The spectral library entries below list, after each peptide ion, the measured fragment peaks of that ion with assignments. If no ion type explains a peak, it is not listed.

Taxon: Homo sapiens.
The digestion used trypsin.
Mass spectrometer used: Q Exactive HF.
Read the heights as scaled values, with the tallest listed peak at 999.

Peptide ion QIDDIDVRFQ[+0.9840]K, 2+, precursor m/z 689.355
101.071	136	a1
120.081	106	F immonium
129.102	277	y1-H2O
130.086	166	y1-NH3
147.113	231	y1
214.155	721	a2
224.139	148	b2-H2O
225.123	184	b2-NH3
242.150	212	b2
339.166	239	b3-H2O
340.149	122	b3-NH3
357.175	193	b3
454.192	177	b4-H2O
455.179	265	b4-NH3
568.782	97	y9++
579.323	181	y4
678.394	665	y5
680.348	519	prec-H2O++
680.844	999	prec-NH3++
682.302	165	b6-H2O
793.421	556	y6
906.505	277	y7
1021.532	198	y8
1136.557	674	y9
How sure: 95%